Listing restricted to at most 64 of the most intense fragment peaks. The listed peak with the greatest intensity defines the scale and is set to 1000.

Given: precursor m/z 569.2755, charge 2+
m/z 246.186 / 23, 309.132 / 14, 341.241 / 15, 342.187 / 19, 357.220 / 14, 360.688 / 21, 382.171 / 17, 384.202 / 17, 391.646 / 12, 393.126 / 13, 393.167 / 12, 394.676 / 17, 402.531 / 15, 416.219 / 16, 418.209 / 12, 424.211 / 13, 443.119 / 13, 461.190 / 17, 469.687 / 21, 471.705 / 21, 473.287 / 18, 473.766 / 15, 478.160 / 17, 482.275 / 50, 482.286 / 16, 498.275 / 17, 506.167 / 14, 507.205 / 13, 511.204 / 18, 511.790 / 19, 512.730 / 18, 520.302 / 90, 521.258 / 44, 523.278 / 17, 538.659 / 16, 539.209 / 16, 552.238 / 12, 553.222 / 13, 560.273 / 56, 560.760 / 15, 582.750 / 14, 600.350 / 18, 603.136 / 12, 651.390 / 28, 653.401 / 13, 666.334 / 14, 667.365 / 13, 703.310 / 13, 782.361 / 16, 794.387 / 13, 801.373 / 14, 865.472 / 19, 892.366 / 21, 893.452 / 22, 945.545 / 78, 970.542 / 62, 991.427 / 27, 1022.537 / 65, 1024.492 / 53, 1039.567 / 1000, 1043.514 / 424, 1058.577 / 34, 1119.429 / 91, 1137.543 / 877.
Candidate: S(+79.97)QSRPQQVK
Certainty: 0.85
Runners-up: anything else (0.15)
Chemical formula: C43H77N16O18P
Error: +2.2 ppm
Backbone bonds with an ion: 3 of 8
Neutral mass: 1136.536 Da
Interpreted peaks:
246.19,y2
970.54,y8
892.37,b7
991.43,b8
357.22,y3-NH3
666.33,b6-H3PO4
794.39,b7-H3PO4
893.45,b8-H3PO4
560.27,prec-H2O^2+
560.76,prec-NH3^2+
1137.54,prec

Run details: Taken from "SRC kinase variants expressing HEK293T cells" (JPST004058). Taxonomy: Homo sapiens. Experimental condition: strain: HEK293T; material: cell lysate; extract: TiO2 phosphopeptide enrichment. Proteolysis was carried out with trypsin.